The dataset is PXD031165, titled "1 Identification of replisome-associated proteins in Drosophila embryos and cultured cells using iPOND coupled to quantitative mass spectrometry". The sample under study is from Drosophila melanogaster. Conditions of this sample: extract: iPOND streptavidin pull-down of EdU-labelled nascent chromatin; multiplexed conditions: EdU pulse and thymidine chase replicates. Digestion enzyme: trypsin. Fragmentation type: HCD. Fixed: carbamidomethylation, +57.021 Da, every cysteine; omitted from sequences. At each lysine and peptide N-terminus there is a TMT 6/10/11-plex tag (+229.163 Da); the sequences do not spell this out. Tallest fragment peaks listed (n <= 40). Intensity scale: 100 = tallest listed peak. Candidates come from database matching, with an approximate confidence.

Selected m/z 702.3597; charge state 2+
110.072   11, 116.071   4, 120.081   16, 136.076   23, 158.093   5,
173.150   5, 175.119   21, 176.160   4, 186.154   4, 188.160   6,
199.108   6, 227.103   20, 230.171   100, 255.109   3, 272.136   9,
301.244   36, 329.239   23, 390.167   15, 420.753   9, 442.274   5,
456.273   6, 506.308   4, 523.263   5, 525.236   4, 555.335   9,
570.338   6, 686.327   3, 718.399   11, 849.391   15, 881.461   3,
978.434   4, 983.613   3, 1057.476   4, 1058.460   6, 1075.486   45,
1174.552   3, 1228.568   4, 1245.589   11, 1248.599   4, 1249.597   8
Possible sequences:
* VPEYYSFNR (confidence 0.99)
Elemental formula: C63[13C]4H95N14[15N]O18
Backbone bonds with an ion: 6 of 8
From protein: NADH:ubiquinone oxidoreductase subunit V3 (NdufV3, Q9VZ01)
Protein's organism: Drosophila melanogaster
Order taken from the database: S6-N8
Labelled peaks:
| m/z | ion |
|---|---|
| 175.119 | y1 |
| 523.263 | y4 |
| 686.327 | y5 |
| 849.391 | y6 |
| 978.434 | y7 |
| 1075.486 | y8 |
| 329.239 | b1 |
| 555.335 | b3 |
| 718.399 | b4 |
| 881.461 | b5 |
| 158.093 | y1-NH3 |
| 272.136 | y2-NH3 |
| 1057.476 | y8-H2O |
| 1058.460 | y8-NH3 |
| 301.244 | a1 |
| 199.108 | internal PE-CO |
| 227.103 | internal PE |
| 390.167 | internal PEY |
| 120.081 | imm(F) |
| 136.076 | imm(Y) |
| 230.171 | intact tag |